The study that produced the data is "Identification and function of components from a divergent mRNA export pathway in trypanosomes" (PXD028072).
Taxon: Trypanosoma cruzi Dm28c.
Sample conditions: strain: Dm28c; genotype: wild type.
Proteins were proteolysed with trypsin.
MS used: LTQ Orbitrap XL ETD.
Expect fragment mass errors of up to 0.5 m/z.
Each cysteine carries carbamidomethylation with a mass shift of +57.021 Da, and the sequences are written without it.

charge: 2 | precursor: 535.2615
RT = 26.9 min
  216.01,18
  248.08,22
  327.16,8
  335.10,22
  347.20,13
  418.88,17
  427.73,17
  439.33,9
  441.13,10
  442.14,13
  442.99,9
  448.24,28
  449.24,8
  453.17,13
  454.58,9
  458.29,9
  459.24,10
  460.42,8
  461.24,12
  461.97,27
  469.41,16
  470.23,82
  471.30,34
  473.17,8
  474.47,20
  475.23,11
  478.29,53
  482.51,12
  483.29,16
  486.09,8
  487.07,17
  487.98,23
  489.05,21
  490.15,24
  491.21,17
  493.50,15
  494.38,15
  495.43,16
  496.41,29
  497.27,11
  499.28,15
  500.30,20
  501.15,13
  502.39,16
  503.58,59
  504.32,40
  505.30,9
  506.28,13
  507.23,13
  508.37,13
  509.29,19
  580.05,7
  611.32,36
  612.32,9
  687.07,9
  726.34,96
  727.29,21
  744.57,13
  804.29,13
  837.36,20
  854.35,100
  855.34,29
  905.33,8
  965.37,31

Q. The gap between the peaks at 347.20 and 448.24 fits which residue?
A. Observed 101.04, residue mass 101.05, matched to threonine (T).

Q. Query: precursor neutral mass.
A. 1068.508 Da = 2 × (m/z − 1.00728).

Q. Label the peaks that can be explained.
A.
ion	m/z
y2	248.08
y3	347.20
y4	448.24
y5	611.32
y6	726.34
y7	854.35
y7(2+)	427.73
y8(2+)	478.29
b2	216.01
b4	459.24
y7-NH3	837.36
b3-NH3	327.16
b4-H2O	441.13
b4-NH3	442.14
b7-H2O	804.29
b8-H2O	905.33
y4 13C	449.24
y5 13C	612.32
y6 13C	727.29
y7 13C	855.34

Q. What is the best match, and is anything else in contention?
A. NTQDYTVTK (99%)

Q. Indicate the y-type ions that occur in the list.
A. y2, y3, y4, y5, y6, y7 and y8.